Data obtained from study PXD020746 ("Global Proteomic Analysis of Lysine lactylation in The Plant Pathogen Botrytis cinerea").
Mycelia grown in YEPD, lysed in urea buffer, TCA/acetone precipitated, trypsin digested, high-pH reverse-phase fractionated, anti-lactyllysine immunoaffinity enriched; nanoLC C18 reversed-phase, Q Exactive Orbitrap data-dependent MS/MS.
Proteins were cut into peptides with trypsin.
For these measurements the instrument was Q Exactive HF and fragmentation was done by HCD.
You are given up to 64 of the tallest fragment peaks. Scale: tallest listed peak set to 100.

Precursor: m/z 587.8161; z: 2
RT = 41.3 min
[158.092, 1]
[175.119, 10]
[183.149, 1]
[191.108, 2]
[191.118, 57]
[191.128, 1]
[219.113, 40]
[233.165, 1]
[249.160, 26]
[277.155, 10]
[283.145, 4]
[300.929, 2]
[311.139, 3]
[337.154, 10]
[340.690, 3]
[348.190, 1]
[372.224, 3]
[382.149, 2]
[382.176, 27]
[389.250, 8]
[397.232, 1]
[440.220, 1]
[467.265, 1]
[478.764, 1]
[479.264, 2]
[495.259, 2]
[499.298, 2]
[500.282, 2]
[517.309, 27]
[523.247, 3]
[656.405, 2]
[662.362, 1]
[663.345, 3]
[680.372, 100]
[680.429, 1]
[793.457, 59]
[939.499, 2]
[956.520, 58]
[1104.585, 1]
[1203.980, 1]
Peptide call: AFYLYQK(+86.04)R [0.90]
Modifications: hydroxyisobutyrylation on K7
Elemental formula: C57H83N13O14
Calculated mass: 1173.6182 Da
Precursor mass error: -0.5 ppm
Intensity explained: 94%
Cleavages seen: 6 of 7
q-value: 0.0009
Observed mass: 1173.618 Da
Residues whose order the peaks leave open: A1-F2
Marked peaks:
158.09 y1-NH3
175.12 y1
191.12 a2
219.11 b2
249.16 internal YL-CO
277.16 internal YL
283.15 internal FY-CO
311.14 internal FY
340.69 y4²⁺
372.22 y2-NH3
382.18 b3
389.25 y2
397.23 y5²⁺
440.22 internal YLY
467.27 a4
478.76 y6²⁺
479.26 y6²⁺ isotope
495.26 b4
499.30 y3-H2O
500.28 y3-NH3
517.31 y3
662.36 y4-H2O
663.35 y4-NH3
680.37 y4
793.46 y5
939.50 y6-NH3
956.52 y6